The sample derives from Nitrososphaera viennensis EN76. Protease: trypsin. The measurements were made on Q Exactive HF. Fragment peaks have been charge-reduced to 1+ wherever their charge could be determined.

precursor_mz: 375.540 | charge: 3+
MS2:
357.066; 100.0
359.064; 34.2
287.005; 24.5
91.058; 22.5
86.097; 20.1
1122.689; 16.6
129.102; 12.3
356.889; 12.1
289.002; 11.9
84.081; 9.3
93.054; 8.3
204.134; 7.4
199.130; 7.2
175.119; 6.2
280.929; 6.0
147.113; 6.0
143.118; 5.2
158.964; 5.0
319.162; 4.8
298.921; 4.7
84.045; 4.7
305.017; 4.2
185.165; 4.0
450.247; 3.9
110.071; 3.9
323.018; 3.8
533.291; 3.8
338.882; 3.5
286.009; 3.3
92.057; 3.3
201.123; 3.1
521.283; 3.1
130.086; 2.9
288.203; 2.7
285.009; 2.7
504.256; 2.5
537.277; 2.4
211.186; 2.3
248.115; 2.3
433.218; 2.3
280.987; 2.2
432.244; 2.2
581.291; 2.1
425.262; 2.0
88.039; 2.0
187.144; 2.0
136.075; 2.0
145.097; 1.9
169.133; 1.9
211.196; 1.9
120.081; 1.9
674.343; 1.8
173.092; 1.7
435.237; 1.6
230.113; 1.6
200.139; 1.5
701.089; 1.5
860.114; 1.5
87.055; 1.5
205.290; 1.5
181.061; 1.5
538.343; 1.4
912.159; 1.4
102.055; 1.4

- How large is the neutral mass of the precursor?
  Using (m/z − 1.00728) × 3, the mass is 1123.598 Da.

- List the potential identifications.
  QHLAAATLDGK
Estimated confidence: very high

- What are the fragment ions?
  imm. Q-NH3 (84.045) | imm. K-NH3 (84.081) | imm. L/I (86.097) | imm. D (88.039) | imm. H (110.071) | y1-H2O (129.102) | y1-NH3 (130.086) | y1 (147.113) | y2 (204.134) | b2-H2O (248.115) | y3 (319.162) | y4 (432.244) | b4-NH3 (433.218) | b4 (450.247) | b5-NH3 (504.256) | b5 (521.283) | y5 (533.291)

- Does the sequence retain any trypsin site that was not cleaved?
  Count: 0.